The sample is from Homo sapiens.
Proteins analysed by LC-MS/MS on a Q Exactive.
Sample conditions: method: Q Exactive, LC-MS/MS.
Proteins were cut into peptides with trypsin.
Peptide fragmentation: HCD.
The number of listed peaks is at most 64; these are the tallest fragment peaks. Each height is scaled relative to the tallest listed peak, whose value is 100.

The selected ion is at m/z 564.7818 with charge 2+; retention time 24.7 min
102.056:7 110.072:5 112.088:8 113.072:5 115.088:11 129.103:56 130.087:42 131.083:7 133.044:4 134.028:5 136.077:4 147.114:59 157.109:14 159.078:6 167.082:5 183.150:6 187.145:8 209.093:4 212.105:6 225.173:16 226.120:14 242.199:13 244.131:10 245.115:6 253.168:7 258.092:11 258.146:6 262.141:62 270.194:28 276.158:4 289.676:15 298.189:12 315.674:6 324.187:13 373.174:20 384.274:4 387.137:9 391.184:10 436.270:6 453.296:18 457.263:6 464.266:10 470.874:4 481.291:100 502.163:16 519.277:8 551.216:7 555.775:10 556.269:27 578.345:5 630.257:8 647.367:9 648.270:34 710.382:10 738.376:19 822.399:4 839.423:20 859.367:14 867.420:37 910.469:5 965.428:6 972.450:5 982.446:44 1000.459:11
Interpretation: RLPNPC[+57.0215]EDK
P(correct): 99%
Alternative assignments: none found
Modifications: carbamidomethylation on C6 | Formula: C46H77N15O16S | Calculated monoisotopic mass: 1127.5393 Da | Share of listed intensity explained: 78% | Neutral mass: 1127.549 Da | Residues the ladder does not order: P3-N4
Fragment annotation: {"imm(E)": 102.056, "imm(R-NH3)": 112.088, "y1-H2O": 129.103, "y1-NH3": 130.087, "imm(C(cam))": 133.044, "y1": 147.114, "int PN": 212.105, "a2": 242.199, "y2-H2O": 244.131, "y2-NH3": 245.115, "b2-NH3": 253.168, "int PC[+57.0215]": 258.092, "y2": 262.141, "b2": 270.194, "b5 2+": 289.676, "y3-H2O": 373.174, "int PC[+57.0215]E": 387.137, "y3": 391.184, "a4": 453.296, "b4-NH3": 464.266, "b4": 481.291, "int PC[+57.0215]ED": 502.163, "y4": 551.216, "prec-H2O 2+": 555.775, "prec-NH3 2+": 556.269, "b5": 578.345, "y5-H2O": 630.257, "y5": 648.270, "a6": 710.382, "b6": 738.376, "a7": 839.423, "y7": 859.367, "b7": 867.420, "b8-NH3": 965.428, "y8": 972.450, "b8": 982.446}